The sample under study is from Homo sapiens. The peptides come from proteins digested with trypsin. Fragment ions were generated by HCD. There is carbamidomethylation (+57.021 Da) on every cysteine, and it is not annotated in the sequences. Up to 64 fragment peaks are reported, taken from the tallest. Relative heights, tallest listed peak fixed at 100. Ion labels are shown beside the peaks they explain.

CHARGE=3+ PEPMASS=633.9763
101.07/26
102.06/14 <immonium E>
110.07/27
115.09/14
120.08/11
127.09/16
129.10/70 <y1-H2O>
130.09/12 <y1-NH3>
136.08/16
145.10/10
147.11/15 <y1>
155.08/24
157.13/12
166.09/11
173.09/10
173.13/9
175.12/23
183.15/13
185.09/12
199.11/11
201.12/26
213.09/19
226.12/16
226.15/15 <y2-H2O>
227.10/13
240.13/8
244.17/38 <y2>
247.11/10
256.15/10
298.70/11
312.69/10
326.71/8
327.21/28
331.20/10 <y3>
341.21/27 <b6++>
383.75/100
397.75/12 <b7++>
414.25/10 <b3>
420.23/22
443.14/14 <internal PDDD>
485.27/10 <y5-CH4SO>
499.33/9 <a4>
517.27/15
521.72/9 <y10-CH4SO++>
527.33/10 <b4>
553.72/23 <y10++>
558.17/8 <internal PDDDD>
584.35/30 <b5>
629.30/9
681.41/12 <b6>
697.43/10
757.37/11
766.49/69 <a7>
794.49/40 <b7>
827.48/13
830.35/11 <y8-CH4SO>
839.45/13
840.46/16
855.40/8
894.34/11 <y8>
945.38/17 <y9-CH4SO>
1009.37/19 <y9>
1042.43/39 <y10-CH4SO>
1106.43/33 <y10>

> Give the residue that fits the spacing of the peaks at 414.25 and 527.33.
Here the gap is 113.08, a match for leucine or isoleucine (L/I) with its residue mass of 113.08.

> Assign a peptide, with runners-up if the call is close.
1) RKELGPLPDDDDM[+15.9949]ASPK (99%)